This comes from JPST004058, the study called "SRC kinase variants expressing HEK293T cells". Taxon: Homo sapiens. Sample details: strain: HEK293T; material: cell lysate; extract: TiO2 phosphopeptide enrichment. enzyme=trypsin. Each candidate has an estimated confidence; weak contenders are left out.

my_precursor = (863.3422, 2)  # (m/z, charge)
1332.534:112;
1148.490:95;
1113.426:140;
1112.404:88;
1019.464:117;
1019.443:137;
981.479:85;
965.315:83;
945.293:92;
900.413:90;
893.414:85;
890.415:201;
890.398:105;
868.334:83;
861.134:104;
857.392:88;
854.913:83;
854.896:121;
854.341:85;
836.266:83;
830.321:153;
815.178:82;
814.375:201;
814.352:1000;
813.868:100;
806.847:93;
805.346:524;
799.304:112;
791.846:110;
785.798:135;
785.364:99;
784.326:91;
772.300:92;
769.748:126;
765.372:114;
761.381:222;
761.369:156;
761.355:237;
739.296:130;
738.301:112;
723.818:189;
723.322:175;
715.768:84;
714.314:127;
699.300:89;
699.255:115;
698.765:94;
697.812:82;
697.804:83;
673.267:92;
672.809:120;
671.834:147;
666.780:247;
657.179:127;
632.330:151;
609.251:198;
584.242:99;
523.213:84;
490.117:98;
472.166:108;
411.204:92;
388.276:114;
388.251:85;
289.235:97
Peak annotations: 814.352 prec-H3PO4++ | 666.780 y12-H3PO4++ | 890.415 y8 | 609.251 b6-H3PO4 | 723.818 y13-H3PO4++ isotope | 723.322 y13-H3PO4++ | 761.369 y7 | 632.330 y6 | 1019.443 y9 | 738.301 b7-H3PO4 | 799.304 y14-NH3++ | 1332.534 y12-H3PO4 | 1148.490 y10 | 772.300 y13++ | 854.341 prec-H2O++ | 388.251 y4 | 715.768 y12++ | 836.266 b7 | 965.315 b8
Peptide: [Gln->pyro-Glu]-QALDS[Phospho]EEEEEDVAAK - 0.99
Mods: cyclisation to pyroglutamate on the N-terminus and phosphorylation on S5 | Formula: C67H105N16O35P | Intensity explained: 38% | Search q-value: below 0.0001 | Protein match: Reticulophagy regulator 2 (RETREG2, Q8NC44) | Protein positions: 381-395